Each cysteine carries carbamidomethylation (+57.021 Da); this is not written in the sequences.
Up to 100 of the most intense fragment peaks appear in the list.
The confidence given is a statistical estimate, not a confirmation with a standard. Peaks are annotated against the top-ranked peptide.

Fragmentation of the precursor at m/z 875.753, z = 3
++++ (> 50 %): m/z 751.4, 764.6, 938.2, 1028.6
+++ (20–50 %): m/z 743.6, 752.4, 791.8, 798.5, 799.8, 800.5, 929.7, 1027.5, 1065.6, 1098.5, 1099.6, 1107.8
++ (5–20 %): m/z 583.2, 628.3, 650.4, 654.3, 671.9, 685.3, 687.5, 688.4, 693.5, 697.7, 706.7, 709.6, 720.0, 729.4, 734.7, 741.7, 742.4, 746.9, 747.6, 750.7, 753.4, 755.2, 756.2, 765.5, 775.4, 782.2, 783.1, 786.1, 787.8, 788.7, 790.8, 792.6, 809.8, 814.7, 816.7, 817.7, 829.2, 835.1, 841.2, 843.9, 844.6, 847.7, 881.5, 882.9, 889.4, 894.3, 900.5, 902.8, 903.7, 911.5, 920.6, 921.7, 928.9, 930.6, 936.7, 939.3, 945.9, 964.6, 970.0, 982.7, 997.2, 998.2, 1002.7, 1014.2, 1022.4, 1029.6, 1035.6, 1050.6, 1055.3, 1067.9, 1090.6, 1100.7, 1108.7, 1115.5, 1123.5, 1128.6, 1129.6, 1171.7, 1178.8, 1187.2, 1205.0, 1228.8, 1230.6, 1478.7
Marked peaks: 751.4 y7+, 764.6 b14++, 938.2 b17++, 1027.5 y9+, 1098.5 y10+, 752.4 y7+ M+1, 1099.6 y10+ M+1, 1065.6 b20++, 1128.6 b10+, 742.4 b6+, 911.5 b8-NH3+, 654.3 y6+, 1205.0 b22++, 671.9 b12++, 1022.4 b19++, 1129.6 b10+ M+1, 583.2 y5+
Sequences that fit: {"AYHEQLSVAEITNAAFEPASMM[Oxidation]AK": "50%", "AYHEQLSVAEITNAAFEPASM[Oxidation]MAK": "45%"}
The doubt is over which residue is modified.

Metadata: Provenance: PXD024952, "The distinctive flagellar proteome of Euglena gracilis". Sample: Euglena gracilis. Conditions of this sample: strain: Z1; medium: Hutner's medium; material: flagellar fraction. Digest: trypsin. The instrument in this experiment was LTQ Orbitrap Velos; ions were fragmented by CID. Low-resolution MS/MS; allow 0.5 m/z on fragment masses.